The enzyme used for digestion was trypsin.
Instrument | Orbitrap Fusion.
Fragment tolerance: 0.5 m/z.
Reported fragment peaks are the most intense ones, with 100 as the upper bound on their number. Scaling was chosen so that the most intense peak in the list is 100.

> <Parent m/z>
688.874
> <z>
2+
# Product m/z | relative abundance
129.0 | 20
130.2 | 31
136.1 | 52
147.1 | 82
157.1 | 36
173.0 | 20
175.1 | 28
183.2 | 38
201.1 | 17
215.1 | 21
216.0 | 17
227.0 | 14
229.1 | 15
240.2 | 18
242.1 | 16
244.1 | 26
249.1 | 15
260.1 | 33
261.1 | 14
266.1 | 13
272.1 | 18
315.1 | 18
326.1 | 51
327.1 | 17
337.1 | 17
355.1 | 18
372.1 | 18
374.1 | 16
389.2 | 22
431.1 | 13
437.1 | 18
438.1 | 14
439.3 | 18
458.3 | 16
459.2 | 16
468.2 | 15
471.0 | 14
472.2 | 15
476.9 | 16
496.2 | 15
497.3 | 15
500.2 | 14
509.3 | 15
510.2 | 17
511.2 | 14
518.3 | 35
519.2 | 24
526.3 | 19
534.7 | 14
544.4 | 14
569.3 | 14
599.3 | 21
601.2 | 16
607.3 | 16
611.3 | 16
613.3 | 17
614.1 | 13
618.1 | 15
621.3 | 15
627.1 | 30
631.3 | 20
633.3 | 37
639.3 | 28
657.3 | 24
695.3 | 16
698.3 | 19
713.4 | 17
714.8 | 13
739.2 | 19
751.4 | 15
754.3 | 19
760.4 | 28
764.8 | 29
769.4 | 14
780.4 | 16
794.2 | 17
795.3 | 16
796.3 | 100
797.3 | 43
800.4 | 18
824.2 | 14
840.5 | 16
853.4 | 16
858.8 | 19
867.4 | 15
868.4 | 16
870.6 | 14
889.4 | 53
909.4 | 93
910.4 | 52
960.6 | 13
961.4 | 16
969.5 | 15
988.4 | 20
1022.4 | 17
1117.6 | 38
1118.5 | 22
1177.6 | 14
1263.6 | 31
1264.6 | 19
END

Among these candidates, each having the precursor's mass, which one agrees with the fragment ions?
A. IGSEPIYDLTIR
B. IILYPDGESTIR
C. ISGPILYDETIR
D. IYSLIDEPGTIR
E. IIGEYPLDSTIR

C, peptide ISGPILYDETIR.

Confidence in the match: 99%
Peak assignments:
  175.1 y_1
  389.2 y_3
  518.3 y_4
  633.3 y_5
  796.3 y_6
  909.4 y_7
  1022.4 y_8
  1263.6 y_11
  201.1 b_2
  355.1 b_4
  468.2 b_5
  988.4 b_9
  157.1 y_1-H2O
  337.1 b_4-H2O
  173.0 a_2
  136.1 Imm-Y
  797.3 y_6 13C
  910.4 y_7 13C
  1264.6 y_11 13C